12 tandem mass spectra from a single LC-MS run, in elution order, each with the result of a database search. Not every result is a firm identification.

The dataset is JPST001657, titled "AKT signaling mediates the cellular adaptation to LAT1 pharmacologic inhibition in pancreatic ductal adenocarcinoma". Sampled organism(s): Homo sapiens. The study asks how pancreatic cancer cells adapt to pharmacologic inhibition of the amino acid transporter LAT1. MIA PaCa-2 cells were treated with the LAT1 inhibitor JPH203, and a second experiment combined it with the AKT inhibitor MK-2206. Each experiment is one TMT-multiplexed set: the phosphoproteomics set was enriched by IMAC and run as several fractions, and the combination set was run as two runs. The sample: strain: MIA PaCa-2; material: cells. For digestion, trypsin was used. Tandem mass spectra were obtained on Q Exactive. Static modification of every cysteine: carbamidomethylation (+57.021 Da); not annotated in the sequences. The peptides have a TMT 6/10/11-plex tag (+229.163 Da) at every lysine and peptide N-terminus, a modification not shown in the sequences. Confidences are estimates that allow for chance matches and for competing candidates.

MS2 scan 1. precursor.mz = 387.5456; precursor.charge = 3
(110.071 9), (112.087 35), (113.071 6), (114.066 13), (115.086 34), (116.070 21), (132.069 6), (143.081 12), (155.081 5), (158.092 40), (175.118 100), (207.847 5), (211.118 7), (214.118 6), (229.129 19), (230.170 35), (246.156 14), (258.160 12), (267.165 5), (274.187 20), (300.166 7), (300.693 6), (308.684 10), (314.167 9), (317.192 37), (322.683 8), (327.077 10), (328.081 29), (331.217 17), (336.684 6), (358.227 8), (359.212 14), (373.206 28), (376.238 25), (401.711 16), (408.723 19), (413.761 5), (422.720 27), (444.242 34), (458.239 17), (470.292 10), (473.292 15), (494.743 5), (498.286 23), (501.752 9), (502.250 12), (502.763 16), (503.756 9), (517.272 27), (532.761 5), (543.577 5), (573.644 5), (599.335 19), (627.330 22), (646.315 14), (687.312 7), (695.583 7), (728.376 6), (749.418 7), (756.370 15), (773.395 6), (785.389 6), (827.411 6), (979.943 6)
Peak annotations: 175.12 y(1)+ +R; 246.16 y(2)+ +A; 317.19 y(3)+ +A; 517.27 y(5)+ +EA; 646.32 y(6)+ +E; 401.71 y(7)++ +R; 359.21 b(1)+ +E; 258.16 b(2)++ +R; 322.68 b(3)++ +E; 773.40 b(4)+ +E; 422.72 b(5)++ +A; 458.24 b(6)++ +A; 158.09 y(1)-NH3+; 229.13 y(2)-NH3+; 300.17 y(3)-NH3+; 785.39 y(7)-NH3+; 498.29 b(2)-NH3+; 627.33 b(3)-NH3+; 314.17 b(3)-NH3++; 756.37 b(4)-NH3+; 827.41 b(5)-NH3+; 331.22 a(1)+; 115.09 int. AA-CO; 143.08 int. AA; 214.12 int. AAA; 112.09 imm(R-NH3); 230.17 cleaved tag
Hits:
- EREEAAAR 99%
Modifications: only the fixed ones | Elemental formula: C44[13C]4H82N15[15N]O17 | Monoisotopic mass: 1159.6148 Da | Precursor mass error: +0.1 ppm | Intensity explained: 58% | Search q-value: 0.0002 | Source protein: Bromodomain adjacent to zinc finger domain protein 1A (BAZ1A, Q9NRL2) | Residues: 659-666 | Stretches of unproven order: none

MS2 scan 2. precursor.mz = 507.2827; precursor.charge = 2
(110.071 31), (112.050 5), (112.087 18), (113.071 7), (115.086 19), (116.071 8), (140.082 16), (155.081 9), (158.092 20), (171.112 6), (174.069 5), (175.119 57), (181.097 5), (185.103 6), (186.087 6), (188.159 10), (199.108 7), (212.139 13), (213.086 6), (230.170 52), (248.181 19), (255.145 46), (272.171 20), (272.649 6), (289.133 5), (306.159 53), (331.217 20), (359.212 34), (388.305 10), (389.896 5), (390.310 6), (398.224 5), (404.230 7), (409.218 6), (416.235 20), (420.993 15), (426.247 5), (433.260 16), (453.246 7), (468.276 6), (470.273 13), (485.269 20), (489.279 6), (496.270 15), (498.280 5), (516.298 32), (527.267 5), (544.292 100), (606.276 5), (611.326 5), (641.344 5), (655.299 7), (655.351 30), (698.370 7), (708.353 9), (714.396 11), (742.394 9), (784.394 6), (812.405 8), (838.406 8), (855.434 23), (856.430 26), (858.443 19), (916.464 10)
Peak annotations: 175.12 y(1)+ +R; 272.17 y(2)+ +P; 470.27 y(4)+ +PT; 655.35 y(6)+ +GQ; 359.21 b(1)+ +E; 416.24 b(2)+ +G; 544.29 b(3)+ +Q; 641.34 b(4)+ +P; 742.39 b(5)+ +T; 158.09 y(1)-NH3+; 255.15 y(2)-NH3+; 453.25 y(4)-NH3+; 398.22 b(2)-H2O+; 527.27 b(3)-NH3+; 331.22 a(1)+; 516.30 a(3)+; 714.40 a(5)+; 498.28 parent-H2O++; 171.11 int. PT-CO; 181.10 int. PT-H2O; 186.09 int. GQ; 199.11 int. PT; 112.09 imm(R-NH3); 230.17 cleaved tag
Hits:
- EGQPTPR 99%
Modifications: only the fixed ones | Elemental formula: C40[13C]4H73N12[15N]O14 | Monoisotopic mass: 1012.5504 Da | Precursor mass error: +0.4 ppm | Intensity explained: 53% | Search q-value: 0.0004 | Source protein: Isoform 3 of Ligand-dependent corepressor (LCOR, Q96JN0-3) | Residues: 1131-1137 | Stretches of unproven order: none

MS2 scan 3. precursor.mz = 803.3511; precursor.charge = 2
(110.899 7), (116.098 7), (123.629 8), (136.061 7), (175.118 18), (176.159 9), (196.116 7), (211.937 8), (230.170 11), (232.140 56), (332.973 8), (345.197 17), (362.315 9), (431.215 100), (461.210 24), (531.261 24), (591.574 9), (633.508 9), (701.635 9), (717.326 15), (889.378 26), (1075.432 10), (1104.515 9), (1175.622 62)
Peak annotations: 175.12 y(1)+ +R; 232.14 y(2)+ +G; 461.21 y(5)+ +GGD; 889.38 y(11)+; 1075.43 y(13)+ +AD; 345.20 b(1)+ +D; 531.26 b(3)+ +AD; 717.33 b(5)+ +AD; 230.17 cleaved tag
Hits:
- DADADAGGGADGGDGR 90%
Modifications: only the fixed ones | Elemental formula: C58[13C]4H97N20[15N]O29 | Monoisotopic mass: 1604.6866 Da | Precursor mass error: +0.7 ppm | Intensity explained: 43% | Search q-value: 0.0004 | Source protein: EKC/KEOPS complex subunit LAGE3 (LAGE3, Q14657) | Residues: 3-18 | Stretches of unproven order: A2-D3, A4-D5, A6-D11, G12-D14

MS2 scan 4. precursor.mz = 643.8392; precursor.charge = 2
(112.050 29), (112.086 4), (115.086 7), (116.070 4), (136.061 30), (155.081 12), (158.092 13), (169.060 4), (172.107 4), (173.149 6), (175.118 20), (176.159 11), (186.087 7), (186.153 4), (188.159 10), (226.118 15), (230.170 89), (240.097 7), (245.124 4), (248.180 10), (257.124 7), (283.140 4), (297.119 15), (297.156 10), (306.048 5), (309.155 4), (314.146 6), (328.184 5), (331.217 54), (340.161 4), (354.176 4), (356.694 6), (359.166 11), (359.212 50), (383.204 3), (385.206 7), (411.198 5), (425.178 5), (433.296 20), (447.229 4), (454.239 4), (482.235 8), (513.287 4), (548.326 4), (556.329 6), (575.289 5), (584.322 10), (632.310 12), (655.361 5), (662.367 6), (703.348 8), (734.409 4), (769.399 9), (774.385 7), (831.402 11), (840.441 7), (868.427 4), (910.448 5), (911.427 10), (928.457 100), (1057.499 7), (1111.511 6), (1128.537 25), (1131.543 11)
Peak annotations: 175.12 y(1)+ +R; 447.23 y(5)+; 575.29 y(7)+ +GA; 632.31 y(8)+ +G; 703.35 y(9)+ +A; 774.39 y(10)+ +A; 831.40 y(11)+ +G; 928.46 y(12)+ +P; 359.21 b(1)+ +E; 513.29 b(3)+ +PG; 584.32 b(4)+ +A; 655.36 b(5)+ +A; 769.40 b(7)+ +GG; 840.44 b(8)+ +A; 158.09 y(1)-NH3+; 245.12 y(2)-NH3+; 359.17 y(4)-NH3+; 910.45 y(12)-H2O+; 911.43 y(12)-NH3+; 331.22 a(1)+; 556.33 a(4)+; 155.08 int. PG; 186.09 int. AGG; 226.12 int. PGA; 257.12 int. GAAG; 297.16 int. PGAA; 354.18 int. PGAAG; 411.20 int. PGAAGG; 112.09 imm(R-NH3); 230.17 cleaved tag
Hits:
- EPGAAGGAAGGSR 99%
Modifications: only the fixed ones | Elemental formula: C49[13C]4H88N17[15N]O19 | Monoisotopic mass: 1285.6578 Da | Precursor mass error: +4.7 ppm | Intensity explained: 64% | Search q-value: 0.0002 | Source protein: Protein spire homolog 1 (SPIRE1, Q08AE8) | Residues: 25-37 | Stretches of unproven order: A9-S12

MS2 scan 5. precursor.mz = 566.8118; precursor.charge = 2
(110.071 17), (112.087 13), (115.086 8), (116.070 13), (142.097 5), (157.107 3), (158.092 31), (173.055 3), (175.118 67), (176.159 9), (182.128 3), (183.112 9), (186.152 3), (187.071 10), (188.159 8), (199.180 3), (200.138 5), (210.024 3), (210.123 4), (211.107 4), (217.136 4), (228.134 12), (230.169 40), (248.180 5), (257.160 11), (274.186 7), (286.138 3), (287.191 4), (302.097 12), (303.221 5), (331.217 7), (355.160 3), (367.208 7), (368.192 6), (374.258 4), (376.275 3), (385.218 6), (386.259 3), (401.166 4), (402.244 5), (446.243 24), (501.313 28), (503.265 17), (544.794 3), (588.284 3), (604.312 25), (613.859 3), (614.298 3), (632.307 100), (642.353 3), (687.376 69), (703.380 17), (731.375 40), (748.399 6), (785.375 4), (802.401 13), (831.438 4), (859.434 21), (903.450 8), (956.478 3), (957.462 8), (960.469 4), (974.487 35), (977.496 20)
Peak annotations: 175.12 y(1)+ +R; 274.19 y(2)+ +V; 402.24 y(3)+ +Q; 501.31 y(4)+ +V; 687.38 y(6)+ +GE; 802.40 y(7)+ +D; 331.22 b(1)+ +T; 446.24 b(2)+ +D; 503.27 b(3)+ +G; 632.31 b(4)+ +E; 731.38 b(5)+ +V; 859.43 b(6)+ +Q; 157.11 y(1)-H2O+; 158.09 y(1)-NH3+; 257.16 y(2)-NH3+; 385.22 y(3)-NH3+; 785.38 y(7)-NH3+; 614.30 b(4)-H2O+; 303.22 a(1)+; 604.31 a(4)+; 703.38 a(5)+; 831.44 a(6)+; 173.06 int. DG; 187.07 int. GE; 200.14 int. VQ-CO; 228.13 int. VQ; 286.14 int. GEV; 302.10 int. DGE; 401.17 int. DGEV; 112.09 imm(R-NH3); 230.17 cleaved tag
Hits:
- TDGEVQVR 99%
Modifications: only the fixed ones | Elemental formula: C44[13C]4H82N13[15N]O17 | Monoisotopic mass: 1131.6087 Da | Precursor mass error: +0.3 ppm | Intensity explained: 73% | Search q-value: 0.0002 | Source protein: Transport and Golgi organization protein 6 homolog (TANGO6, Q9C0B7) | Residues: 1009-1016 | Stretches of unproven order: none

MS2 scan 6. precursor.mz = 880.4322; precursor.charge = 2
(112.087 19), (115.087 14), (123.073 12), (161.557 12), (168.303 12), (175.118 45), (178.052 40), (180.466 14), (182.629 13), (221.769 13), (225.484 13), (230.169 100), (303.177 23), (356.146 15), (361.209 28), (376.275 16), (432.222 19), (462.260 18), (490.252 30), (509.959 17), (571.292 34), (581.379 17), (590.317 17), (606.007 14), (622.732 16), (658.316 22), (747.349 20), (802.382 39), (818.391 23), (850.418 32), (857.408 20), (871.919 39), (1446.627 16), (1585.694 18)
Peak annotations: 175.12 y(1)+ +R; 303.18 y(3)+ +AG; 432.22 y(4)+ +E; 658.32 y(6)+ +PE; 361.21 b(1)+ +M; 490.25 b(2)+ +E; 747.35 b(5)+ +GAE; 818.39 b(6)+ +A; 462.26 a(2)+; 871.92 parent-NH3++; 356.15 int. PEE; 112.09 imm(R-NH3); 230.17 cleaved tag
Hits:
- MEGAEAQRPEEAGR 99%
Modifications: only the fixed ones | Elemental formula: C68[13C]4H119N22[15N]O26S | Monoisotopic mass: 1758.8522 Da | Precursor mass error: -1.3 ppm | Intensity explained: 50% | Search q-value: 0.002 | Source protein: Pentraxin-related protein PTX3 (PTX3, P26022) | Residues: 134-147 | Stretches of unproven order: G3-E5, Q7-R8, P9-E10, A12-G13

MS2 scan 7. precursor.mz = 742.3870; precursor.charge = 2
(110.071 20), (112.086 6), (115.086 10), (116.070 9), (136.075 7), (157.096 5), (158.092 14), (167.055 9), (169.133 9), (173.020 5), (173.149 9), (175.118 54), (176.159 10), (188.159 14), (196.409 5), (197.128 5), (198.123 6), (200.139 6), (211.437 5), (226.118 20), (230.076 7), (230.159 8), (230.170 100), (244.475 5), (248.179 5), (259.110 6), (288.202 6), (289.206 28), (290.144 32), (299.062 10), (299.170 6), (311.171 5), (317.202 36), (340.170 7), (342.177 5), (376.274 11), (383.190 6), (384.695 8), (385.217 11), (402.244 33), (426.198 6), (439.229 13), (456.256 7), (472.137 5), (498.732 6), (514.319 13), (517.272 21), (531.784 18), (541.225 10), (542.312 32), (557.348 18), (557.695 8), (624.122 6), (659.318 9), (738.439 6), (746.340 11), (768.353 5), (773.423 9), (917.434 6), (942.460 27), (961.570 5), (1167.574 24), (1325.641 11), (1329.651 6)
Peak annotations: 175.12 y(1)+ +R; 288.20 y(2)+ +I; 402.24 y(3)+ +N; 517.27 y(4)+ +D; 746.34 y(6)+ +ND; 942.46 y(8)+ +PV; 1167.57 y(10)+ +PQ; 317.20 b(1)+ +S; 542.31 b(3)+ +PQ; 738.44 b(5)+ +PV; 158.09 y(1)-NH3+; 385.22 y(3)-NH3+; 289.21 a(1)+; 514.32 a(3)+; 311.17 int. PVN; 426.20 int. PVND; 439.23 int. QPVN; 541.23 int. PVNDD; 112.09 imm(R-NH3); 230.17 cleaved tag
Hits:
- SPQPVNDDNIR 99%
Modifications: only the fixed ones | Elemental formula: C59[13C]4H103N18[15N]O22 | Monoisotopic mass: 1482.7630 Da | Precursor mass error: -2.4 ppm | Intensity explained: 54% | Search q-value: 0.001 | Source protein: Myopalladin (MYPN, Q86TC9) | Residues: 867-877 | Stretches of unproven order: P2-Q3, P4-V5, N6-D7

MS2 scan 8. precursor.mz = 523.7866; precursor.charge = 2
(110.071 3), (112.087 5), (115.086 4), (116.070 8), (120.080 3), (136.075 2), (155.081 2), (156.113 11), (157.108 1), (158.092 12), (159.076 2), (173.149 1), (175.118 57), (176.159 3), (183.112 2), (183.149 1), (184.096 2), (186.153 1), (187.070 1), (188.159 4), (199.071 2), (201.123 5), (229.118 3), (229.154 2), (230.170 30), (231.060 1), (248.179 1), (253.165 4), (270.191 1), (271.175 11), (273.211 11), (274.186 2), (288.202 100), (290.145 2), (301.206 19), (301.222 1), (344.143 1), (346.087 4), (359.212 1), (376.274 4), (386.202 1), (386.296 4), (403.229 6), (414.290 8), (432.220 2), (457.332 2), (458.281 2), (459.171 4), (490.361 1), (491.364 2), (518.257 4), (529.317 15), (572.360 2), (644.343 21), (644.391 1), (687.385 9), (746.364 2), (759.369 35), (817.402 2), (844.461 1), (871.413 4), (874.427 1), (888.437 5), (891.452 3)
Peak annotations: 175.12 y(1)+ +R; 288.20 y(2)+ +I; 403.23 y(3)+ +D; 518.26 y(4)+ +D; 746.36 y(6)+ +LD; 301.21 b(1)+ +A; 414.29 b(2)+ +L; 529.32 b(3)+ +D; 644.34 b(4)+ +D; 759.37 b(5)+ +D; 157.11 y(1)-H2O+; 158.09 y(1)-NH3+; 270.19 y(2)-H2O+; 271.18 y(2)-NH3+; 386.20 y(3)-NH3+; 273.21 a(1)+; 386.30 a(2)+; 201.12 int. LD-CO; 229.12 int. LD; 231.06 int. DD; 344.14 int. LDD; 346.09 int. DDD; 459.17 int. LDDD; 112.09 imm(R-NH3); 230.17 cleaved tag
Hits:
- ALDDDIR 99%
Modifications: only the fixed ones | Elemental formula: C41[13C]4H76N11[15N]O16 | Monoisotopic mass: 1045.5607 Da | Precursor mass error: -1.9 ppm | Intensity explained: 77% | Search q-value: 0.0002 | Source protein: LIX1-like protein (LIX1L, Q8IVB5) | Residues: 267-273 | Stretches of unproven order: none

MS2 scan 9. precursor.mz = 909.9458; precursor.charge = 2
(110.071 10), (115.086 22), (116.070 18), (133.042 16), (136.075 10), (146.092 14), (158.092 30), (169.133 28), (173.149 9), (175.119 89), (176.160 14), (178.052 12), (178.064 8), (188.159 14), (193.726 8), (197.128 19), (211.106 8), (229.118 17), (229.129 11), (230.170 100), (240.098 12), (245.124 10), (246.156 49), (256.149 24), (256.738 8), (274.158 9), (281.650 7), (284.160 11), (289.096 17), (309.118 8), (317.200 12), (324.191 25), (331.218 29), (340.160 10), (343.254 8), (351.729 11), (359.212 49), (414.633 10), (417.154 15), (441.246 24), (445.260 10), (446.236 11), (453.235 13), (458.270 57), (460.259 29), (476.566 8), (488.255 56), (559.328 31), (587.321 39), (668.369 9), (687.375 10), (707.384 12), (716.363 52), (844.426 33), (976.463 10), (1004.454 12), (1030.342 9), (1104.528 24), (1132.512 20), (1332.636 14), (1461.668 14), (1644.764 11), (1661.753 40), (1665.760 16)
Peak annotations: 175.12 y(1)+ +R; 246.16 y(2)+ +A; 446.24 y(4)+ +AE; 559.33 y(5)+ +L; 687.38 y(6)+ +Q; 359.21 b(1)+ +E; 488.26 b(2)+ +E; 587.32 b(3)+ +V; 716.36 b(4)+ +E; 844.43 b(5)+ +Q; 1004.45 b(6)+ +C; 1132.51 b(7)+ +Q; 1644.76 b(12)+; 158.09 y(1)-NH3+; 229.13 y(2)-NH3+; 331.22 a(1)+; 460.26 a(2)+; 976.46 a(6)+; 211.11 int. EV-H2O; 229.12 int. EV; 289.10 int. QC; 417.15 int. QCQ; 441.25 int. QQLA; 133.04 imm(C(cam)); 230.17 cleaved tag
Hits:
- EEVEQCQQLAEAR 99%
Modifications: only the fixed ones | Elemental formula: C71[13C]4H124N21[15N]O28S | Monoisotopic mass: 1817.8781 Da | Precursor mass error: -0.6 ppm | Intensity explained: 57% | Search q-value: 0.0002 | Source protein: FYVE and coiled-coil domain-containing protein 1 (FYCO1, Q9BQS8) | Residues: 714-726 | Stretches of unproven order: A10-E11

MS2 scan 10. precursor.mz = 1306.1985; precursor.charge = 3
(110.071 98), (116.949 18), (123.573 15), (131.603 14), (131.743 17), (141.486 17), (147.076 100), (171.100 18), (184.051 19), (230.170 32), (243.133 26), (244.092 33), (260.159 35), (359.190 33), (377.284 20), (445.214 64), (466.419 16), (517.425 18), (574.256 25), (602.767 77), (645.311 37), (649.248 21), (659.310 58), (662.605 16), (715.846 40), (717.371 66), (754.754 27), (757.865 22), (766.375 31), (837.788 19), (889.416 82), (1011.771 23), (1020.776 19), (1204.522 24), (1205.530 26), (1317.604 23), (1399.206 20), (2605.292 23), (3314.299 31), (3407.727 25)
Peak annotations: 147.08 y(1)+ +Q; 260.16 y(2)+ +L; 717.37 b(4)+; 359.19 b(4)++; 889.42 b(6)+ +GD; 445.21 b(6)++; 574.26 b(8)++ +EE; 1204.52 b(9)+ +G; 602.77 b(9)++; 1317.60 b(10)+ +L; 659.31 b(10)++; 715.85 b(11)++ +L; 766.38 b(12)++ +T; 243.13 y(2)-NH3+; 757.87 b(12)-NH3++; 244.09 int. QD; 110.07 imm(H); 230.17 cleaved tag; 1205.53 b(9)+ isotope
Hits:
- TRDDGDEEGLLTHS(ph)EEELEHS(ph)QDTDADDGALQ 35%
- TRDDGDEEGLLTHS(ph)EEELEHSQDT(ph)DADDGALQ 25%
- TRDDGDEEGLLTHSEEELEHS(ph)QDT(ph)DADDGALQ 25%
Localization is not certain.
Source protein: RNA-binding protein Raly (RALY, Q9UKM9) | Residues: 275-306

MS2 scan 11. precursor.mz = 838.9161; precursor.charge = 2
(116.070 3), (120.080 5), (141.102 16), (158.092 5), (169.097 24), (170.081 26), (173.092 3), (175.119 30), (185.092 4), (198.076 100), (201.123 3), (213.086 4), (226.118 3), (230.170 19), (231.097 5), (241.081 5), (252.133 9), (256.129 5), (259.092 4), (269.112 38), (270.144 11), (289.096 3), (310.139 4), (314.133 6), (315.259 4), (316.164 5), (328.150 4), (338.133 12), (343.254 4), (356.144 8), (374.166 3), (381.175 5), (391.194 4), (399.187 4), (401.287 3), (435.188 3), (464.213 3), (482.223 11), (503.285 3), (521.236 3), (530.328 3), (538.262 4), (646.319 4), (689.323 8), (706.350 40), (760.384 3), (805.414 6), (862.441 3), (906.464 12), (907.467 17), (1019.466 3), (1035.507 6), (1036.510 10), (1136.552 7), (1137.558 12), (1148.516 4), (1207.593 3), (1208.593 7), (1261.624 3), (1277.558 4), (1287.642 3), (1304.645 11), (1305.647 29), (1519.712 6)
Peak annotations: 175.12 y(1)+ +R; 401.29 y(3)+ +IL; 530.33 y(4)+ +E; 343.25 b(1)+ +L; 503.29 b(2)+ +C; 760.38 b(4)+ +QE; 158.09 y(1)-NH3+; 315.26 a(1)+; 230.17 cleaved tag
Hits:
- LCQEEEEEILR 90%
Modifications: only the fixed ones | Elemental formula: C67[13C]4H118N17[15N]O26S | Monoisotopic mass: 1675.8290 Da | Precursor mass error: -6.8 ppm | Intensity explained: 12% | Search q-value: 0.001 | Source protein: Centrosomal protein of 164 kDa (CEP164, Q9UPV0) | Residues: 625-635 | Stretches of unproven order: Q3-E4

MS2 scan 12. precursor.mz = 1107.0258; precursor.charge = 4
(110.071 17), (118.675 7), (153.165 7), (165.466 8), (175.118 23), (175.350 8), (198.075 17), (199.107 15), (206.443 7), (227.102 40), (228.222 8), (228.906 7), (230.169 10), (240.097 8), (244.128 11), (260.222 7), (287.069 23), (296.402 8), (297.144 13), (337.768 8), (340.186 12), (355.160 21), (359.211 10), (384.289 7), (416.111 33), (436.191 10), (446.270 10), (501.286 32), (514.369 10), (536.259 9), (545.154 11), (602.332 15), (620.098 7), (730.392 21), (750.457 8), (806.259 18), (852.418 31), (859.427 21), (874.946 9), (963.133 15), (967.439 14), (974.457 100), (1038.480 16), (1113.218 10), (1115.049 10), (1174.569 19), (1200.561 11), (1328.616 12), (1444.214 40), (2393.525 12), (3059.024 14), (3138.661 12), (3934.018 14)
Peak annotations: 175.12 y(1)+ +R; 514.37 y(4)+ +ILL; 359.21 b(1)+ +E; 501.29 b(3)+ +AA; 602.33 b(4)+ +T; 730.39 b(5)+ +Q; 859.43 b(6)+ +E; 974.46 b(7)+ +D; 1200.56 b(9)+ +PE; 1328.62 b(10)+ +Q; 244.13 int. AAT; 340.19 int. LPE; 355.16 int. PEQ; 110.07 imm(H); 230.17 cleaved tag
Hits:
- EAATQEDPEQLPELEAHGVS(ph)ESEGEERPVAEEEILLR 45%
- EAATQEDPEQLPELEAHGVSES(ph)EGEERPVAEEEILLR 45%
Localization is not certain.
Source protein: U3 small nucleolar RNA-associated protein 14 homolog A (UTP14A, Q9BVJ6) | Residues: 386-422